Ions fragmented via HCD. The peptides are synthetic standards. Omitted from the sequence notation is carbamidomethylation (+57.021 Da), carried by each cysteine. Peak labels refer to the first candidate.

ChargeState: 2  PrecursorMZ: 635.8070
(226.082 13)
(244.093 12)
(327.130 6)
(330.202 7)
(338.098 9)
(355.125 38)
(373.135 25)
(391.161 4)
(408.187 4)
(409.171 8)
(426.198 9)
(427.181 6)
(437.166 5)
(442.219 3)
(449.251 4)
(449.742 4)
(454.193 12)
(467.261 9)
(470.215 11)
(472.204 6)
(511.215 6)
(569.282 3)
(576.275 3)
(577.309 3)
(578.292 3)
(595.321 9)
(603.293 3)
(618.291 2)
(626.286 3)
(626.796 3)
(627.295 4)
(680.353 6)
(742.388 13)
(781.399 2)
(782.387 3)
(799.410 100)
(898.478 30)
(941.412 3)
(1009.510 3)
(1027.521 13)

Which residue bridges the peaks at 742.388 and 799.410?
Delta = 57.022; match: glycine (G) (residue mass 57.021).

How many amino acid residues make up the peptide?
The peptide is 11 residues long.

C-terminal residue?
It is threonine (T).

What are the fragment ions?
* 330.202 = y3
* 467.261 = y4
* 595.321 = y5
* 742.388 = y6
* 799.410 = y7
* 898.478 = y8
* 449.742 = y8^2+
* 1027.521 = y9
* 244.093 = b2
* 373.135 = b3
* 472.204 = b4
* 941.412 = b8
* 576.275 = b10^2+
* 449.251 = y4-H2O
* 577.309 = y5-H2O
* 578.292 = y5-NH3
* 781.399 = y7-H2O
* 782.387 = y7-NH3
* 1009.510 = y9-H2O
* 226.082 = b2-H2O
* 355.125 = b3-H2O
* 454.193 = b4-H2O
* 511.215 = b5-H2O
* 626.796 = prec-H2O^2+
* 627.295 = prec-NH3^2+
* 470.215 = internal GFQH

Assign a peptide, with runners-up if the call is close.
  ENEVGFQHPLT (confidence 99%)

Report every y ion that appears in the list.
y3, y4, y5, y6, y7, y8 and y9.

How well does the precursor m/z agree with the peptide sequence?
The expected m/z is 635.8068, making the error +0.4 ppm.